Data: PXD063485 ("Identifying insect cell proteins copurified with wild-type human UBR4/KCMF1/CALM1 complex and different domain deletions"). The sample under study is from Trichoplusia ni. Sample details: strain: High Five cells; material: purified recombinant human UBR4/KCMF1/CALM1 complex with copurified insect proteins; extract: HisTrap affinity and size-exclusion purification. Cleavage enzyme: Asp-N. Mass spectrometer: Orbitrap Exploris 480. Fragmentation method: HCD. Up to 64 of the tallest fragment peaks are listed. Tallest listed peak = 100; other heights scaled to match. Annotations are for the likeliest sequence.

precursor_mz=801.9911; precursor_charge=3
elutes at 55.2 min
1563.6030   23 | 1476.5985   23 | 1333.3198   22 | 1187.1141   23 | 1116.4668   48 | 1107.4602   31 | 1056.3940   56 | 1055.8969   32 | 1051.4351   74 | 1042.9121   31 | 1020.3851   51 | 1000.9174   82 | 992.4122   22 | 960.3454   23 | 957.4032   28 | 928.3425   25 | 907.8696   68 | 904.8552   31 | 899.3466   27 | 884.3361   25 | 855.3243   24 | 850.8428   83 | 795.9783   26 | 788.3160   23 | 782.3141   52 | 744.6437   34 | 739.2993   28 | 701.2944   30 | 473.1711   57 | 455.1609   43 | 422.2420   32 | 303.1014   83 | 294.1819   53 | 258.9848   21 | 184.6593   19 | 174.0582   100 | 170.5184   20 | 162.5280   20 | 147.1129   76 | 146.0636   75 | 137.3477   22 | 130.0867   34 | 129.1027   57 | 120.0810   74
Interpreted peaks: 147.1129 y1+ +K | 294.1819 y2+ +F | 422.2420 y4+ +GA | 1476.5985 y12+ | 1563.6030 y13+ +S | 782.3141 y13++ | 850.8428 y14++ +H | 907.8696 y15++ +N | 957.4032 y16++ +V | 1000.9174 y17++ +S | 1051.4351 y18++ +T | 701.2944 y18+++ | 174.0582 b1+ +(ac)-M | 303.1014 b2+ +E | 1020.3851 b17++ | 1055.8969 b18++ +A | 129.1027 y1-H2O+ | 130.0867 y1-NH3+ | 899.3466 y15-NH3++ | 992.4122 y17-NH3++ | 1042.9121 y18-NH3++ | 1107.4602 y19-NH3++ | 473.1711 b4-H2O+ | 146.0636 a1+ | 795.9783 precursor-H2O+++ | 120.0810 immonium F | 1056.3940 b18++ iso1
Sequences that fit:
1. (ac)-METSVNHSMC(cam)RC(cam)C(cam)ASEGAFK (prob. 99%)
Calculated monoisotopic mass: 2402.9534 Da
Intensity explained: 75%
Bond coverage: 12 of 19
From protein: Zinc finger protein 1 homolog isoform X1 (LOC113505463, A0A7E5WUX9)
Location: 1-20
Taxon: Trichoplusia ni
Neutral mass: 2402.951 Da
Residues whose order the peaks leave open: M9-E16